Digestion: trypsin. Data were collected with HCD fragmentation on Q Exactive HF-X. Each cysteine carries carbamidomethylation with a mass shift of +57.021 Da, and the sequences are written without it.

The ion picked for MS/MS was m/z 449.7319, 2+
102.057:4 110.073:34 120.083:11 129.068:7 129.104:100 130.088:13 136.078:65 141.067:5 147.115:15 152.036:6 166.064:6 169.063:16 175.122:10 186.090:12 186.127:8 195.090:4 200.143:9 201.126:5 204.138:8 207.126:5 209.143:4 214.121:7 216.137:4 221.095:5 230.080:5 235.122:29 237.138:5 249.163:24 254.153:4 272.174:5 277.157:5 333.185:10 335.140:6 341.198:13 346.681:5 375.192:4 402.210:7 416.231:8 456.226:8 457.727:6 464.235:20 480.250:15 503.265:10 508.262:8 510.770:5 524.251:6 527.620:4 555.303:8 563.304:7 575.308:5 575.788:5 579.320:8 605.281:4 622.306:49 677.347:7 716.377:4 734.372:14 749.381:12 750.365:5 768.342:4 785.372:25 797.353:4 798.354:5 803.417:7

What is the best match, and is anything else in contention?
IYNTMTR
Posterior probability: 0.95

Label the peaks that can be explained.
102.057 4 none
110.073 34 none
120.083 11 none
129.068 7 none
129.104 100 none
130.088 13 none
136.078 65 imm Y
141.067 5 none
147.115 15 none
152.036 6 none
166.064 6 none
169.063 16 none
175.122 10 y1
186.090 12 none
186.127 8 none
195.090 4 none
200.143 9 none
201.126 5 none
204.138 8 none
207.126 5 none
209.143 4 none
214.121 7 none
216.137 4 none
221.095 5 none
230.080 5 none
235.122 29 none
237.138 5 none
249.163 24 a2
254.153 4 none
272.174 5 none
277.157 5 b2
333.185 10 none
335.140 6 none
341.198 13 none
346.681 5 none
375.192 4 none
402.210 7 none
416.231 8 none
456.226 8 none
457.727 6 none
464.235 20 none
480.250 15 none
503.265 10 none
508.262 8 y4
510.770 5 none
524.251 6 none
527.620 4 none
555.303 8 none
563.304 7 none
575.308 5 none
575.788 5 none
579.320 8 none
605.281 4 b5-H2O
622.306 49 y5
677.347 7 none
716.377 4 none
734.372 14 none
749.381 12 none
750.365 5 none
768.342 4 y6-NH3
785.372 25 y6
797.353 4 none
798.354 5 none
803.417 7 none
Probable co-eluting peptide: YGNVMASR [z=2] - 221.095 -> b2, 335.140 -> b3, 464.235 -> y4, 563.304 -> y5, 677.347 -> y6, 734.372 -> y7